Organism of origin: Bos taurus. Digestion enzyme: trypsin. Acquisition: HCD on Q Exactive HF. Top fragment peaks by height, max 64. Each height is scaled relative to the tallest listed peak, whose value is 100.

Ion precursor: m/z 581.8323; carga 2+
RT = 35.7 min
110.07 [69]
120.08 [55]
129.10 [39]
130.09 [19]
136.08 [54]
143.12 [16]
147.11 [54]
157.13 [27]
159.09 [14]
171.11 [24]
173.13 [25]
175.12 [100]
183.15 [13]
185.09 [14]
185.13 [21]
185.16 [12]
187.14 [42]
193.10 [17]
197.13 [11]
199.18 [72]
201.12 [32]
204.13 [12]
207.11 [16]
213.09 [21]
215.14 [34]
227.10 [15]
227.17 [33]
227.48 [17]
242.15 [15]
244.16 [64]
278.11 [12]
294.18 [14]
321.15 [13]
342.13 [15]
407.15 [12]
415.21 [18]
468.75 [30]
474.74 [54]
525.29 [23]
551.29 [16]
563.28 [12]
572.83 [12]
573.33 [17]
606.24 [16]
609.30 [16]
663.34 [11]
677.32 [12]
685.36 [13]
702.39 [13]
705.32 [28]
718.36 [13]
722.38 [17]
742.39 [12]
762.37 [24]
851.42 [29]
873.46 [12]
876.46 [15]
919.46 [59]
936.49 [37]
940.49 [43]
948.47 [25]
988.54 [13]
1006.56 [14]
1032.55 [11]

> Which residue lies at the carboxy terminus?
It is arginine (R).

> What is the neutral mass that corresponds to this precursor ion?
First m/z − 1.00728, then × 2: 1161.650 Da.

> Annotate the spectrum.
120.08 imm F, 175.12 y1, 199.18 a2, 227.17 b2, 468.75 y7++, 525.29 y8++, 572.83 precursor-H2O++, 573.33 precursor-NH3++, 685.36 y5-NH3, 702.39 y5, 919.46 y7-NH3, 936.49 y7, 988.54 b8, 1032.55 y8-NH3

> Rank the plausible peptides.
{"LLSFEELRR": 0.95}

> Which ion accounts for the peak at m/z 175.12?
The peak at m/z 175.12 is the ion y1, which here means the last residue (R), charge 1+.

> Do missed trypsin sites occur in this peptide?
Cleavage did not occur after R8; the total is 1.

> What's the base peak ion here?
Assignment for m/z 175.12: y1, i.e. the last residue (R), charge 1+.